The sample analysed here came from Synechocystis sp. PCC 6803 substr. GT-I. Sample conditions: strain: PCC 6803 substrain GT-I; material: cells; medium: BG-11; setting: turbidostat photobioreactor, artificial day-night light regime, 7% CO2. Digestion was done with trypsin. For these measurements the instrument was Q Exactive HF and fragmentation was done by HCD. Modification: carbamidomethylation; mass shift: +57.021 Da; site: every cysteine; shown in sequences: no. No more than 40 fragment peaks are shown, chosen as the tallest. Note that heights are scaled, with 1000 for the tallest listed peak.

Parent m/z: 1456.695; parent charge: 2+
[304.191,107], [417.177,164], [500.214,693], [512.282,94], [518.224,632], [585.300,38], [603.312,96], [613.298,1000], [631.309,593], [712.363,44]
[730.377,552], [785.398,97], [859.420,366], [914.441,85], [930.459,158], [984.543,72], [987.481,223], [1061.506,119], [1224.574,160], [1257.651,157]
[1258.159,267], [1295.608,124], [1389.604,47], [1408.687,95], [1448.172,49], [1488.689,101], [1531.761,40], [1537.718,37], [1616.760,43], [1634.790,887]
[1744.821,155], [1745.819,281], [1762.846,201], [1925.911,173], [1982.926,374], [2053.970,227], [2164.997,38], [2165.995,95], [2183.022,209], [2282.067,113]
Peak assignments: 613.298: b6-H2O | 1634.790: y13 | 500.214: b5-H2O | 518.224: b5 | 631.309: b6 | 730.377: b7 | 1982.926: y16 | 859.420: b8 | 1745.819: y14-NH3 | 2053.970: y17 | 987.481: b10 | 2183.022: y18 | 1762.846: y14 | 1925.911: y15 | 417.177: b4 | 1224.574: y9 | 930.459: b9 | 1295.608: y10 | 1061.506: y8 | 2282.067: y19 | 785.398: y6 | 603.312: a6 | 1408.687: y11 | 2165.995: y18-NH3 | 512.282: y4 | 914.441: y7 | 1448.172: p-NH3^2+ | 712.363: b7-H2O | 2164.997: y18-H2O
Peptide call: (+26)-AGFDTLVEAGYQPELAYFECLHEVK - 90%
Modified residues: an acetaldehyde adduct on the N-terminus
Backbone bonds with an ion: 16 of 24
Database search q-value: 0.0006
Protein's organism: Synechocystis sp.
Observed mass: 2911.375 Da
Order not fixed by the main ion series: A1-D4, P13-E14, C20-L21, H22-K25